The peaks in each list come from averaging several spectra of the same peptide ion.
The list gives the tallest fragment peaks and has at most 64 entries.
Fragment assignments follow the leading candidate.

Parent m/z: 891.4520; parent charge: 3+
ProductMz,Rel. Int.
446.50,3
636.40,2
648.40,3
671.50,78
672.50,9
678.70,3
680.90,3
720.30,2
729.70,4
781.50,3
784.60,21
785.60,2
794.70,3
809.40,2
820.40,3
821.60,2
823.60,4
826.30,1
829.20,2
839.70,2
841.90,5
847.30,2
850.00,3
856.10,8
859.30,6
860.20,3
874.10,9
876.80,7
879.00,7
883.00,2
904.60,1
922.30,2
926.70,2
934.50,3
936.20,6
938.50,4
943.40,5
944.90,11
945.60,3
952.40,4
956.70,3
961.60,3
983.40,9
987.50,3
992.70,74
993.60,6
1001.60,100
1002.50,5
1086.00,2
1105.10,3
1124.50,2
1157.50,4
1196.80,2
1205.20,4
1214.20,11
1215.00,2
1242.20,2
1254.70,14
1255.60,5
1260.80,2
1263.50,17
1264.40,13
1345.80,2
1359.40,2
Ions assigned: 446.50 -> y4 | 671.50 -> y6 | 784.60 -> y7 | 956.70 -> y9 | 781.50 -> b7 | 1260.80 -> b11 | 794.70 -> b14^2 | 944.90 -> b17^2 | 1001.60 -> b18^2 | 1214.20 -> b22^2 | 1263.50 -> b23^2 | 992.70 -> b18-H2O^2 | 1254.70 -> b23-H2O^2 | 672.50 -> y6 iso1 | 785.60 -> y7 iso1
Candidate sequences:
* GEHETQVSQYTVVEEATIPQSLVK: 99%
Modified residues: none
Elemental formula: C116H186N30O42
Explained intensity: 66%
Bond coverage: 9 of 23
Order not shown by the fragments: G1-V7, S8-T11, V12-E14, A16-T17, P19-Q20, S21-L22

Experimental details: The analysed material came from Schizosaccharomyces pombe. Method used for fragmentation: CID. Fragments were measured at unit resolution, so match them within 0.5 m/z.